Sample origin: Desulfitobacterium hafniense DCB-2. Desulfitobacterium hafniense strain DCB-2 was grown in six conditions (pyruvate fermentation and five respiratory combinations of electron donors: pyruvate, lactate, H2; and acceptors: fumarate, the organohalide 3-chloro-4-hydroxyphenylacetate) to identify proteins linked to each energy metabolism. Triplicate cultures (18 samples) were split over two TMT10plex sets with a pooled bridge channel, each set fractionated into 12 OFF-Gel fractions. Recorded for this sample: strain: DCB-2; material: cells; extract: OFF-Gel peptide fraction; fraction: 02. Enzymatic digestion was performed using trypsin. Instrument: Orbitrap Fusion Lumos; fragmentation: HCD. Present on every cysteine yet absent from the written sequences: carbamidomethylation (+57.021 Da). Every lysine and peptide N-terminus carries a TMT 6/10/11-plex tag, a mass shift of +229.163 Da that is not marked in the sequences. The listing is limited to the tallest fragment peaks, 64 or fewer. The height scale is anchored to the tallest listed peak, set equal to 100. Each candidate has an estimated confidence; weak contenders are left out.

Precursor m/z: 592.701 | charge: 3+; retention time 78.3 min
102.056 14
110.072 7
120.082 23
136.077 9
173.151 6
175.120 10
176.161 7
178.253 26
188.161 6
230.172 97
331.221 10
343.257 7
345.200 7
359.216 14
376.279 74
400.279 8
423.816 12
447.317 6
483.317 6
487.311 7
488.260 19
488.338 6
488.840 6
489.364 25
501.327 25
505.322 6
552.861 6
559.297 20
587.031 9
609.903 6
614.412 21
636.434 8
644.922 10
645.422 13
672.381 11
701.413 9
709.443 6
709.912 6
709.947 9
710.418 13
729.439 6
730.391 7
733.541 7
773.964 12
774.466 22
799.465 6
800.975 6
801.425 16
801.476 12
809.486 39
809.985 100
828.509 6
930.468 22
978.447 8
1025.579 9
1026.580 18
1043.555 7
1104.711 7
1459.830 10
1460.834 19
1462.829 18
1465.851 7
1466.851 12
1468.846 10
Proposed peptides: {"EEALEEIKK": "firm"}
Modifications: only the fixed ones
Elemental formula: C71[13C]12H141N14[15N]3O24
Explained intensity: 40%
Bond coverage: 8 of 8
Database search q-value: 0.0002
Protein: DUF1015 domain-containing protein (Dhaf_4577, B8FWT0)
Position in protein: 31-39
Species: Desulfitobacterium hafniense
Neutral mass: 1775.081 Da
Order not shown by the fragments: none
Annotated peaks: 230.172 is intact tag, 376.279 is y1, 930.468 is b6, 559.297 is b3, 488.260 is b2, 801.425 is b5, 102.056 is imm. E, 359.216 is b1, 645.422 is y7^2 M+1, 423.816 is y3^2, 672.381 is b4, 644.922 is y7^2, 331.221 is a1, 709.947 is y8^2 M+1, 1043.555 is b7, 1104.711 is y5, 733.541 is y2, 729.439 is int(EEIK), 488.840 is y4^2 M+1, 552.861 is y5^2, 488.338 is y4^2, 709.443 is y8^2